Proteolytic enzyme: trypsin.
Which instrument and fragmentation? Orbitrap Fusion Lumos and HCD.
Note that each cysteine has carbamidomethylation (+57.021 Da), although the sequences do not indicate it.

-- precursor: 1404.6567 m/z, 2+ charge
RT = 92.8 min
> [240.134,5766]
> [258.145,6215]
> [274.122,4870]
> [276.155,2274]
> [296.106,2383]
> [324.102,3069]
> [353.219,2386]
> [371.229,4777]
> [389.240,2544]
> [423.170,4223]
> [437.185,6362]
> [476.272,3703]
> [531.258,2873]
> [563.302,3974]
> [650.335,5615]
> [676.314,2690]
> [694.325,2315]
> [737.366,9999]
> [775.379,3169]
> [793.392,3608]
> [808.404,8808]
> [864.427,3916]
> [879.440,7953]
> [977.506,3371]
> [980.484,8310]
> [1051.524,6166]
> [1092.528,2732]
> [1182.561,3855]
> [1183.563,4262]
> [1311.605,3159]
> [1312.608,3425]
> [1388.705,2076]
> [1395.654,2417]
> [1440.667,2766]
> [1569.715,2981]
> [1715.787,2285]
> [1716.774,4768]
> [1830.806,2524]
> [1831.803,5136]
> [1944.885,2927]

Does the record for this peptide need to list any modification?
Yes, the peptide is modified: deamidation on Q12.

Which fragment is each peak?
[(276.155, "y2 +EK"), (389.240, "y3 +L"), (476.272, "y4 +S"), (563.302, "y5 +S"), (650.335, "y6 +S"), (737.366, "y7 +S"), (808.404, "y8 +A"), (879.440, "y9 +A"), (980.484, "y10 +T"), (1051.524, "y11 +A"), (1182.561, "y12 +M"), (1311.605, "y13 +E"), (1440.667, "y14 +Q(+0.98)"), (1716.774, "y16 +FE"), (1831.803, "y17 +D"), (1944.885, "y18 +L"), (258.145, "b2 +EK"), (371.229, "b3 +L"), (531.258, "b4 +C"), (694.325, "b5 +Y"), (793.392, "b6 +V"), (864.427, "b7 +A"), (977.506, "b8 +L"), (1092.528, "b9 +D"), (240.134, "b2-H2O"), (353.219, "b3-H2O"), (676.314, "b5-H2O"), (775.379, "b6-H2O"), (1395.654, "prec-H2O++"), (274.122, "LC internal"), (296.106, "CY-CO internal"), (324.102, "CY internal"), (423.170, "CYV internal"), (437.185, "LCY internal"), (1183.563, "y12 isotope"), (1312.608, "y13 isotope")]

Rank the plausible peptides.
EKLCYVALDFEQ(+0.98)EMATAASSSSLEK (confidence 90%) or EKLCYVALDFEQEMATAASSSSLEK as its M+1 isotope (confidence 10%)
Deamidation and a 13C precursor both add about 1 Da.

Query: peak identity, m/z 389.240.
That's y3 at m/z 389.240, in other words the last 3 residues (LEK), charge 1+.

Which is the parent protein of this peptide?
Actin, cytoplasmic 2 (Actg1, P63260), residues 214 to 238 (not unique: other genes encoding it, 1).

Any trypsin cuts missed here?
The missed-cleavage count is 1, with no cut after K2.